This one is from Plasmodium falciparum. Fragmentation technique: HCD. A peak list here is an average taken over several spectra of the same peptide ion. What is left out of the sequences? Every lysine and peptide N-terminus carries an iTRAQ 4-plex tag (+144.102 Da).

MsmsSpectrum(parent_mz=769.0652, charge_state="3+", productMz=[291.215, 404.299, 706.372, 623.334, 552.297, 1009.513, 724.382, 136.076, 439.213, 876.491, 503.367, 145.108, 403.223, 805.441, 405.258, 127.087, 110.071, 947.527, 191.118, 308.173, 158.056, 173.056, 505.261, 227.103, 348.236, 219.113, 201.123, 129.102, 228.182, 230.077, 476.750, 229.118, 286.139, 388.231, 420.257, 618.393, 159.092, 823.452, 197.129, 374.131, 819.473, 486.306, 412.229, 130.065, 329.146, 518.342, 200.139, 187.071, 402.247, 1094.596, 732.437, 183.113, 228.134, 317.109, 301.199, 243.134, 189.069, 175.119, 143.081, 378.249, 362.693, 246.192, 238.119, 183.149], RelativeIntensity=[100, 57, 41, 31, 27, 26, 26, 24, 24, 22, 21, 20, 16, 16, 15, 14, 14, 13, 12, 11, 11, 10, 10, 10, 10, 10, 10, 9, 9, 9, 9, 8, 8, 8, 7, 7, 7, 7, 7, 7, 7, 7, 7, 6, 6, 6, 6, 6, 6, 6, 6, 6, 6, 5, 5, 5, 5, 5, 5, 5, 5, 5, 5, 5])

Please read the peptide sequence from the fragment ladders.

The precursor appears at m/z 769.0652 with charge 3+; its neutral mass is 2304.174 Da.

In the y series, reading runs from the C-terminus and begins at water plus a proton (19.018):
y1 291.215: +272.197 = K(+144.10)
y2 404.299: +113.084 = L/I
y3 503.367: +99.068 = V
y4 618.393: +115.026 = D
y5 732.437: +114.044 = N
y6 819.473: +87.036 = S
y7 876.491: +57.018 = G
y8 947.527: +71.036 = A
y9 1094.596: +147.069 = F
Step from the last y ion to MH+: 1210.59 = an unresolved gap

b ions, from the N-terminus, starting at a proton (1.007):
b1 308.173: +307.166 = Y with the terminal +144.10
b2 439.213: +131.040 = M
b3 552.297: +113.084 = L/I
b4 623.334: +71.037 = A
b5 724.382: +101.048 = T
b6 823.452: +99.070 = V
b? 1009.513: +186.061 = tentatively W, or A + D, or E + G, order unknown

Joining the ladders at b 1009.513 and y 1094.596: 202.08 = tentatively A + M, or C + V, or T + T, order unknown

So far the sequence reads YMLATV<186.061><202.08>FAGSNDVLK, with masses in place of the unread parts. Read L as L or I.

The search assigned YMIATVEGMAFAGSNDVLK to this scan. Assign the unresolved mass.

EG accounts for the 186.061 gap (calc. 186.064).
MA accounts for the 202.08 gap (calc. 202.078).
Peptide mass: 2304.174 Da (calculated).

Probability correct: 0.99
Assigned peaks:
291.215	y1
404.299	y2
706.372	b5-H2O
623.334	b4
552.297	b3
1009.513	b8
724.382	b5
136.076	imm Y
439.213	b2
876.491	y7
503.367	y3
145.108	intact tag
805.441	b6-H2O
947.527	y8
191.118	internal AF-CO
308.173	b1
219.113	internal AF
201.123	internal TV
230.077	internal ND
229.118	internal VE
286.139	internal VEG
618.393	y4
823.452	b6
374.131	internal GSND
819.473	y6
329.146	internal NDV
187.071	internal EG
1094.596	y9
732.437	y5
183.113	internal TV-H2O
317.109	internal SND
189.069	internal GM